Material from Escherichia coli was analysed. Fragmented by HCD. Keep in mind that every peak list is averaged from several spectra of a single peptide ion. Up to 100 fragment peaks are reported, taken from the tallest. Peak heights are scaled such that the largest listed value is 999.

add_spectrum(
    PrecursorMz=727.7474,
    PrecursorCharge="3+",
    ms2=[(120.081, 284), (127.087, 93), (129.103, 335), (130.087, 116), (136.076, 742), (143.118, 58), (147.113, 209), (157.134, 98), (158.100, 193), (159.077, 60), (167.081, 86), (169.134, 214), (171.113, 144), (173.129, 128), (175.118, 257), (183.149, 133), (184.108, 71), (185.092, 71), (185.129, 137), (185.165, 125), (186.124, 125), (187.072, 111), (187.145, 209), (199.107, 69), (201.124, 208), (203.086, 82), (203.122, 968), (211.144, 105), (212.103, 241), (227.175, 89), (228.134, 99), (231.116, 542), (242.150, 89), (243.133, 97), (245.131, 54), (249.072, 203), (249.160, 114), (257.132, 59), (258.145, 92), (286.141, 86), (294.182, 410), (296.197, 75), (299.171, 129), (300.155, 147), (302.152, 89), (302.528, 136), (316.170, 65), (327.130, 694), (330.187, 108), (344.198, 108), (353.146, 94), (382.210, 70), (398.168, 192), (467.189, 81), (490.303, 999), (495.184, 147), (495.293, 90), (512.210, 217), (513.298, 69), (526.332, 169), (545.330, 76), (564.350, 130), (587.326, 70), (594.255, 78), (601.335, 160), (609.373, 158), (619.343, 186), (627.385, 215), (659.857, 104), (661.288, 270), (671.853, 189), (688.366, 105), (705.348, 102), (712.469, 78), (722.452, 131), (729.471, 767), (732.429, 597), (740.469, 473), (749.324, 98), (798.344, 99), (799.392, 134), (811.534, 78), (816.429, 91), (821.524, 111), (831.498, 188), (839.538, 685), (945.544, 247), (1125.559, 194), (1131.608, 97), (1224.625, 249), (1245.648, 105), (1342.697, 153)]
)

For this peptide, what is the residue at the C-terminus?
It is lysine (K).

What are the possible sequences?
KVNAITIVPNDANVLEPVFK, confident

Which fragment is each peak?
imm. F = 120.081, y1-H2O = 129.103, y1-NH3 = 130.087, y1 = 147.113, b2-NH3 = 211.144, y2 = 294.182, int(NAI) = 299.171, int(PND) = 327.130, int(PVF) = 344.198, int(PNDA) = 398.168, y4 = 490.303, int(PNDAN) = 512.210, b5 = 526.332, y5-H2O = 601.335, b6-H2O = 609.373, y5 = 619.343, b6 = 627.385, y12 2+ = 671.853, a7 = 712.469, b7-H2O = 722.452, y6 = 732.429, b7 = 740.469, a8 = 811.534, b8-H2O = 821.524, y7 = 831.498, b8 = 839.538, y8 = 945.544, y10 = 1131.608, y11 = 1245.648, y12 = 1342.697

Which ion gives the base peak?
m/z 490.303 is identified as y4, representing the last 4 residues (PVFK), charge 1+.

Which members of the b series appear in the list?
b5, b6, b7 and b8.

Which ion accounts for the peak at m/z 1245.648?
The peak at m/z 1245.648 is the ion y11, which here means the last 11 residues (NDANVLEPVFK), charge 1+.